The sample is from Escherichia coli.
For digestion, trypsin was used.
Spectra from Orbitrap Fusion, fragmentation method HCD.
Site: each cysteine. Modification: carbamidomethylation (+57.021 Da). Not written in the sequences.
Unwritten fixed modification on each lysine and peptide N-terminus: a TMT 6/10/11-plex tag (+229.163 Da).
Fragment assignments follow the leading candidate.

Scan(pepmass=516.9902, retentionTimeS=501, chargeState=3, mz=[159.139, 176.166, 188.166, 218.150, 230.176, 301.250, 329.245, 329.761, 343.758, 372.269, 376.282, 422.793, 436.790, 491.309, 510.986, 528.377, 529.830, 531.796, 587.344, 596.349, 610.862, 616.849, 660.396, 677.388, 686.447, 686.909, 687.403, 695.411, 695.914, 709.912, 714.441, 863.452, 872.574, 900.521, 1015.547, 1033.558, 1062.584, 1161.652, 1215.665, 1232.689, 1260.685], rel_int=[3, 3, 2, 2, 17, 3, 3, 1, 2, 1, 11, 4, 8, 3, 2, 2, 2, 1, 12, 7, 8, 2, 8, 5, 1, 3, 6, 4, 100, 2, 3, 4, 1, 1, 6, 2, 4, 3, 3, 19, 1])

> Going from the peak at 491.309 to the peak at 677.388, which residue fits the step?
Spacing 186.079 -> tryptophan (W), residue mass 186.079.

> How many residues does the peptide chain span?
Its length is 7 residues.

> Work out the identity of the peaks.
a1	301.250
b1	329.245
b2^2	343.758
b3^2	372.269
y1	376.282
b4^2	436.790
y2	491.309
precursor-H2O^3	510.986
b5^2	529.830
b6^2	587.344
y6^2	610.862
y3	677.388
y5	863.452
b4	872.574

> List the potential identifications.
VKGEWDK - firm

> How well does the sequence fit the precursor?
Using the theoretical m/z of 516.9833, one obtains an error of +13.4 ppm.

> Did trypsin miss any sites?
After K2; 1 in total.

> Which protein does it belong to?
Acid stress chaperone HdeA (hdeA, P0AET0), residues 99 to 105.